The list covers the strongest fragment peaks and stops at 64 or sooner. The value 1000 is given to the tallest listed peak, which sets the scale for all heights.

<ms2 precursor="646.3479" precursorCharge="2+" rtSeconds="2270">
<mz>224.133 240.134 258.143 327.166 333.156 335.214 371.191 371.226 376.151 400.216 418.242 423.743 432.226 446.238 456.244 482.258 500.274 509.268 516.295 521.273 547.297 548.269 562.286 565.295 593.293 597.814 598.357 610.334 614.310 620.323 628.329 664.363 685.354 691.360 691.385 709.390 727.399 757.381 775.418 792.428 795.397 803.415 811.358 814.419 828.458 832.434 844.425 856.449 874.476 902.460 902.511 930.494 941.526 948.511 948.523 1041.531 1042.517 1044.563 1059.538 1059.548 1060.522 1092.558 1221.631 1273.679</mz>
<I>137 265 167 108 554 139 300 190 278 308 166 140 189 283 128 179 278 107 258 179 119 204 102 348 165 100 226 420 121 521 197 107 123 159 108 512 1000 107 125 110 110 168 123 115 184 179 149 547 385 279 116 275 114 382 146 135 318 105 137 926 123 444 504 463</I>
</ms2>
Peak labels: b2-H2O 240.134, b2 258.143, int FGQ 333.156, int IEQ 371.191, b3 371.226, y4-H2O 400.216, int QVFG 432.226, int FGQL 446.238, b4-H2O 482.258, b4 500.274, b9-H2O 2+ 521.273, y5-H2O 547.297, y5-NH3 548.269, y5 565.295, b5 628.329, y6 664.363, b6-H2O 709.390, b6 727.399, y7 792.428, b7-H2O 856.449, b7 874.476, b9-H2O 1041.531, b9-NH3 1042.517, b9 1059.548
Proposed peptide: EKIEQVFGQLT (99%)
Chemical formula: C58H94N14O19
Monoisotopic mass: 1290.6820 Da
Explained intensity: 50%
Bond coverage: 7 of 10
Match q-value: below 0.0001
Protein match: Chemotaxis receiver domain protein cheYII (CCNA_00446, A0A0H3C4P3)
Organism: Caulobacter vibrioides
Measured neutral mass: 1290.681 Da

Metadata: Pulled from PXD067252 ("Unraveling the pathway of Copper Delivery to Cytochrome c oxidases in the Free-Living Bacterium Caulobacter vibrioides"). Sampled organism(s): Caulobacter vibrioides NA1000. Proteolysis: trypsin. Instrument: timsTOF Pro.